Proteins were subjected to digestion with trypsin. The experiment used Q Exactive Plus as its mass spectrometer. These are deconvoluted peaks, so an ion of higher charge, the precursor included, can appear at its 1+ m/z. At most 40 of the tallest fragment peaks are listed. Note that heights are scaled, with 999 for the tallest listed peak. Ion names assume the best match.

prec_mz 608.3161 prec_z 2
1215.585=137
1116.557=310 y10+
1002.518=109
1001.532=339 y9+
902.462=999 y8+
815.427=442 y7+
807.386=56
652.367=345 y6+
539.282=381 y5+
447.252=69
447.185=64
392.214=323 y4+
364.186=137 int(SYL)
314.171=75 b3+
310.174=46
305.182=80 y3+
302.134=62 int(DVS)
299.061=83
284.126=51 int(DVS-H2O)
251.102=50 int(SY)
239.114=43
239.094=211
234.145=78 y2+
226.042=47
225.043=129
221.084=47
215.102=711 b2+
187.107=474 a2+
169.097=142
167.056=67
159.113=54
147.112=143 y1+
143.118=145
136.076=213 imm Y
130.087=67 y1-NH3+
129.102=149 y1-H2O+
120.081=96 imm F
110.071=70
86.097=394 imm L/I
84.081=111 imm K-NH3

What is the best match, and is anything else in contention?
VDVSYLFSASK
Assignment confidence: 99%

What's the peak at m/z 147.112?
The signal at m/z 147.112 is annotated y1+: the last residue (K), charge 1+.

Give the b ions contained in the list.
b2 and b3.

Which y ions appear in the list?
y1, y2, y3, y4, y5, y6, y7, y8, y9 and y10.